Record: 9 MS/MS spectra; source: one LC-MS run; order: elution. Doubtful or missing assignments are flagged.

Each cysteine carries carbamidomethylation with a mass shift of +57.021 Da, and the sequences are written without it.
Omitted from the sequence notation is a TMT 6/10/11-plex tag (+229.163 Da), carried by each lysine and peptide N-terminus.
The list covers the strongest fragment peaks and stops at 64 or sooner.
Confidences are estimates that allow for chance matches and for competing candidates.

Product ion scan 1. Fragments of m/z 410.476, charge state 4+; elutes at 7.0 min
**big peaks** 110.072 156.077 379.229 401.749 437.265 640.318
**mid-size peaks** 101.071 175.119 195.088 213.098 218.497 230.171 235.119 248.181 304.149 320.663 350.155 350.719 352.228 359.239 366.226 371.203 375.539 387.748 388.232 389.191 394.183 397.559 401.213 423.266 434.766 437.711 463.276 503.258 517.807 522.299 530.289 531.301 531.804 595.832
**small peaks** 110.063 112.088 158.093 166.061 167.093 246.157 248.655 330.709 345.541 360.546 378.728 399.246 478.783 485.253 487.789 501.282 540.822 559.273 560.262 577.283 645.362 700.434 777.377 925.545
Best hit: RGGSLPAGHQVHGH
Confidence: 0.99
Bond coverage: 9 of 13 | From protein: Heparan sulfate proteoglycan 2 (Hspg2, F1LTJ5) | Protein's organism: Rattus norvegicus | Termini: one end was not made by the enzyme
Assigned peaks: 156.08 y(1), 213.10 y(2), 350.16 y(3), 577.28 y(5), 700.43 b(5), 350.72 b(5)²⁺, 399.25 b(6)²⁺, 434.77 b(7)²⁺, 925.55 b(8), 463.28 b(8)²⁺, 531.80 b(9)²⁺, 595.83 b(10)²⁺, 397.56 b(10)³⁺, 645.36 b(11)²⁺, 195.09 y(2)-H2O, 560.26 y(5)-NH3, 394.18 AGHQ internal, 101.07 immonium Q, 110.07 immonium H, 112.09 immonium R-NH3, 230.17 tag ion

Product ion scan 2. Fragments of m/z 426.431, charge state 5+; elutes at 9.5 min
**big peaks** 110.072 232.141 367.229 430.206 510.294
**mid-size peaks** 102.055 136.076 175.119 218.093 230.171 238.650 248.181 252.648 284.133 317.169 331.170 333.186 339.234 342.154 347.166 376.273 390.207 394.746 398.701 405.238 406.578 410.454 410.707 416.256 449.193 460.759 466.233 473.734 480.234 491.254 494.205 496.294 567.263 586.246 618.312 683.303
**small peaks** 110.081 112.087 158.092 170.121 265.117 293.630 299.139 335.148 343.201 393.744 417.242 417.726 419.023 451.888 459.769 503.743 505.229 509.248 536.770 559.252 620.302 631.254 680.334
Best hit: KEDSHTTLHETTNR at M+1
Confidence: 0.80
Also possible: anything else (prob. 0.20)
Assigned peaks: 175.12 y(1), 390.21 y(3), 491.25 y(4), 620.30 y(5), 536.77 y(9)²⁺, 416.26 b(3)²⁺, 459.77 b(4)²⁺, 158.09 y(1)-NH3, 102.06 immonium E, 110.07 immonium H, 112.09 immonium R-NH3, 230.17 tag ion

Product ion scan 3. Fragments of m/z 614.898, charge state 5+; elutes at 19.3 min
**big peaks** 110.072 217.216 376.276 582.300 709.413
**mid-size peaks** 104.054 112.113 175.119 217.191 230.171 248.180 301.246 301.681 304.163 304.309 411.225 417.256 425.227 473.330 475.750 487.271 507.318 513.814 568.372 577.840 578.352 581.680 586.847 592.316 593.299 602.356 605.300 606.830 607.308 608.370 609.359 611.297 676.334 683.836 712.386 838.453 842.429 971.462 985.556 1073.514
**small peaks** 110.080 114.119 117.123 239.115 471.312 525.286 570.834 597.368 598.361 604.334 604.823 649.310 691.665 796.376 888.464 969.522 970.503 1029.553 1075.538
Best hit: EQPQHTVMADHSQSASHMETTMK at M+1
Confidence: 0.95
Bond coverage: 12 of 22 | From protein: THO complex subunit 5 homolog (Thoc5, Q68FX7) | Protein's organism: Rattus norvegicus
Assigned peaks: 376.28 y(1), 507.32 y(2), 608.37 y(3), 709.41 y(4), 838.45 y(5), 676.33 y(10)²⁺, 487.27 b(2), 712.39 b(4), 425.23 b(5)²⁺, 475.75 b(6)²⁺, 525.29 b(7)²⁺, 683.84 b(10)²⁺, 411.23 y(5)-NH3²⁺, 582.30 b(8)-NH3²⁺, 611.30 precursor-NH3⁵⁺, 239.12 HT internal, 104.05 immonium M, 110.07 immonium H, 230.17 tag ion

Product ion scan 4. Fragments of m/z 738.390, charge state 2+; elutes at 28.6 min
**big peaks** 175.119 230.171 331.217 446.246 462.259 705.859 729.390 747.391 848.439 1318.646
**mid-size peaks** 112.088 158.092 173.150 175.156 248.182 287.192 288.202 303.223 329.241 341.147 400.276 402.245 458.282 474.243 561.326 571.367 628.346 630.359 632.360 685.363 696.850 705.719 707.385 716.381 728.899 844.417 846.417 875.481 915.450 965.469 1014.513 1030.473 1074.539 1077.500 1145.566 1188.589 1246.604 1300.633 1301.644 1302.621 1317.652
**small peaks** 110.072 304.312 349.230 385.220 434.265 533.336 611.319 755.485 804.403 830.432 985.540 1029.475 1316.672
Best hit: TMVADTPENLR
Confidence: 0.99
Bond coverage: 9 of 10 | From protein: LIM and SH3 domain protein 1 (Lasp1, Q99MZ8) | Protein's organism: Rattus norvegicus | Termini: one end was not made by the enzyme
Assigned peaks: 175.12 y(1), 288.20 y(2), 402.25 y(3), 628.35 y(5), 729.39 y(6), 844.42 y(7), 915.45 y(8), 1014.51 y(9), 1145.57 y(10), 331.22 b(1), 462.26 b(2), 561.33 b(3), 632.36 b(4), 747.39 b(5), 848.44 b(6), 1074.54 b(8), 1188.59 b(9), 1301.64 b(10), 158.09 y(1)-NH3, 385.22 y(3)-NH3, 611.32 y(5)-NH3, 830.43 b(6)-H2O, 303.22 a(1), 434.27 a(2), 533.34 a(3), 341.15 PEN internal, 112.09 immonium R-NH3, 230.17 tag ion

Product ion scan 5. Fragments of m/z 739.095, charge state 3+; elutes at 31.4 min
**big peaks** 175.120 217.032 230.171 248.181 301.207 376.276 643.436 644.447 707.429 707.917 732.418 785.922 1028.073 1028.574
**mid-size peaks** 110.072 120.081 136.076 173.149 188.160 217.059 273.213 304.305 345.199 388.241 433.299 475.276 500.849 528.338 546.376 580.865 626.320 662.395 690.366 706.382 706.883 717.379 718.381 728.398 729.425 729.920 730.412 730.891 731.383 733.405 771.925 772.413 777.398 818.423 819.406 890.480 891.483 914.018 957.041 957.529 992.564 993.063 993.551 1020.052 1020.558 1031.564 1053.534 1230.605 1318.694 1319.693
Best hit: ASSSQSLYCKPLGK at M+2
Confidence: 0.99
Bond coverage: 12 of 13 | From protein: C4b-binding protein alpha chain (C4bpa, Q63514) | Protein's organism: Rattus norvegicus
Assigned peaks: 376.28 y(1), 433.30 y(2), 546.38 y(3), 643.44 y(4), 500.85 y(5)²⁺, 580.87 y(6)²⁺, 662.40 y(7)²⁺, 957.04 y(13)²⁺, 301.21 b(1), 388.24 b(2), 475.28 b(3), 690.37 b(5), 777.40 b(6), 890.48 b(7), 1053.53 b(8), 785.92 b(10)²⁺, 273.21 a(1), 732.42 precursor-H2O³⁺, 136.08 immonium Y, 230.17 tag ion, 891.48 b(7) M+1

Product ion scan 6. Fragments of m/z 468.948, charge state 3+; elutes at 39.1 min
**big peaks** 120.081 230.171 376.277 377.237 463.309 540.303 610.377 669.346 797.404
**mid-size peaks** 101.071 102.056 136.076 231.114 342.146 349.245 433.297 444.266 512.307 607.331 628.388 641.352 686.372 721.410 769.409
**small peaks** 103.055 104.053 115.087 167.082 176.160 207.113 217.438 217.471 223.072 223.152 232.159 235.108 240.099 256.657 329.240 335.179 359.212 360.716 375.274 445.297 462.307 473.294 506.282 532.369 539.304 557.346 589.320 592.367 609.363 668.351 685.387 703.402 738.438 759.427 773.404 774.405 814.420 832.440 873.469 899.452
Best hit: VN(+0.98)LAMNVGK
Confidence: 0.99
Bond coverage: 8 of 8
Assigned peaks: 376.28 y(1), 433.30 y(2), 532.37 y(3), 329.24 b(1), 444.27 b(2), 557.35 b(3), 628.39 b(4), 759.43 b(5), 873.47 b(6), 610.38 b(4)-H2O, 104.05 immonium M, 230.17 tag ion

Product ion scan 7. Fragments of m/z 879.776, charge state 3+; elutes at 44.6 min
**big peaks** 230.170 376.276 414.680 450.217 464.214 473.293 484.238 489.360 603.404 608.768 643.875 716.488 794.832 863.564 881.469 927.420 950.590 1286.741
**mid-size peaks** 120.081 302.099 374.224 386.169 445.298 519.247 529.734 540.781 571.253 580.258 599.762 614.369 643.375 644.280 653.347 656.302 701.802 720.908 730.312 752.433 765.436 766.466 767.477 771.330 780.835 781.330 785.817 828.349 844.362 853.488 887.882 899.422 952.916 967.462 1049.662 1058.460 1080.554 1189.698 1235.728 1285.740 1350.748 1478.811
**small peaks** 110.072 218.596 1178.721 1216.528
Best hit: CEHDGVMTGAN(+0.98)GEVSFINIK
Confidence: 0.99
Bond coverage: 18 of 19
Assigned peaks: 376.28 y(1), 489.36 y(2), 603.40 y(3), 716.49 y(4), 863.56 y(5), 950.59 y(6), 1049.66 y(7), 1235.73 y(9), 1350.75 y(10), 1478.81 y(12), 519.25 b(2), 656.30 b(3), 771.33 b(4), 386.17 b(4)²⁺, 828.35 b(5), 414.68 b(5)²⁺, 927.42 b(6), 464.21 b(6)²⁺, 1058.46 b(7), 529.73 b(7)²⁺, 580.26 b(8)²⁺, 1216.53 b(9), 608.77 b(9)²⁺, 701.80 b(11)²⁺, 730.31 b(12)²⁺, 794.83 b(13)²⁺, 844.36 b(14)²⁺, 887.88 b(15)²⁺, 571.25 b(8)-H2O²⁺, 599.76 b(9)-H2O²⁺, 899.42 a(6), 302.10 N(+0.98)GE internal, 110.07 immonium H, 120.08 immonium F, 230.17 tag ion

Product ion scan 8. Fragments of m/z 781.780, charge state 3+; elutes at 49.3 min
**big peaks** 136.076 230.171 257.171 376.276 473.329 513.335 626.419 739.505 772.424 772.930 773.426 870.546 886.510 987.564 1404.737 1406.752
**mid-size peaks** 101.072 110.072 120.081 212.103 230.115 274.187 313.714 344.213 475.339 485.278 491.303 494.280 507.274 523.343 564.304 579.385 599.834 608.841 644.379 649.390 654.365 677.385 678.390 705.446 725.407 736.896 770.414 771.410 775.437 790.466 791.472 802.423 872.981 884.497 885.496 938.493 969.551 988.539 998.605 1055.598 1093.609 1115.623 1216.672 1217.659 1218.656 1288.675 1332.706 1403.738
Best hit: TLAEELTQTQQMLLHK at M+1
Confidence: 0.99
Bond coverage: 12 of 15
Assigned peaks: 376.28 y(1), 513.34 y(2), 257.17 y(2)²⁺, 626.42 y(3), 313.71 y(3)²⁺, 739.51 y(4), 870.55 y(5), 998.61 y(6), 678.39 y(9)²⁺, 644.38 b(4), 773.43 b(5), 886.51 b(6), 987.56 b(7), 1115.62 b(8), 1216.67 b(9), 969.55 b(7)-H2O, 775.44 precursor-H2O³⁺, 212.10 TQ-H2O internal, 230.12 TQ internal, 101.07 immonium Q, 110.07 immonium H, 230.17 tag ion

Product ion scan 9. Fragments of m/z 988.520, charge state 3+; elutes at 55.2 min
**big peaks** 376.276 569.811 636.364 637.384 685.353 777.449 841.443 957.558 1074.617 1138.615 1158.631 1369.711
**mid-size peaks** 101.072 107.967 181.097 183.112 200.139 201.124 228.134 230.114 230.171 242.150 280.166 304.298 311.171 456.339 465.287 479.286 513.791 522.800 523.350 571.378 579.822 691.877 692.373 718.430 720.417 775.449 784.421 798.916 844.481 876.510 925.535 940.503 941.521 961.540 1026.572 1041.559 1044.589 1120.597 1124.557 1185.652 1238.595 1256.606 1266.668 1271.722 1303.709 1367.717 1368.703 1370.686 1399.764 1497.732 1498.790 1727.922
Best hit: LLDFGS(+79.97)LSNLQVTQPTVGM(+15.99)NFK
Confidence: 0.99
Bond coverage: 16 of 21
Assigned peaks: 376.28 y(1), 523.35 y(2), 637.38 y(3), 784.42 y(4), 841.44 y(5), 940.50 y(6), 1041.56 y(7), 1138.62 y(8), 569.81 y(8)²⁺, 1266.67 y(9), 1367.72 y(10), 456.34 b(2), 718.43 b(4), 775.45 b(5), 1256.61 b(9), 1369.71 b(10), 1497.73 b(11), 777.45 y(5)-CH4SO, 876.51 y(6)-CH4SO, 1074.62 y(8)-CH4SO, 1120.60 y(8)-H2O, 844.48 b(6)-H3PO4, 957.56 b(7)-H3PO4, 1044.59 b(8)-H3PO4, 1124.56 b(8)-H2O, 1158.63 b(9)-H3PO4, 1238.60 b(9)-H2O, 1271.72 b(10)-H3PO4, 1399.76 b(11)-H3PO4, 1727.92 b(14)-H3PO4, 183.11 LS-H2O internal, 200.14 NL-CO internal, 201.12 LS internal, 228.13 NL internal, 230.11 TQ internal, 242.15 LQ internal, 101.07 immonium Q, 230.17 tag ion

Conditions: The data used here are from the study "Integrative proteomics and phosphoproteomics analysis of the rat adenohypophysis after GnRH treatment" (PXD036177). The sample comes from Rattus norvegicus. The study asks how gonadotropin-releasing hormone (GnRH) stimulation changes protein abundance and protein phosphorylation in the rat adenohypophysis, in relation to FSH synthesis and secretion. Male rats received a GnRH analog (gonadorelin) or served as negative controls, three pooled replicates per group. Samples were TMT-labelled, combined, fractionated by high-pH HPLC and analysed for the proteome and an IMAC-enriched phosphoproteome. Experimental condition: material: adenohypophysis; multiplexed conditions: negative control and GnRH (gonadorelin) treated. Proteolysis was carried out with trypsin. The spectra come from Q Exactive HF, and fragmentation was by HCD.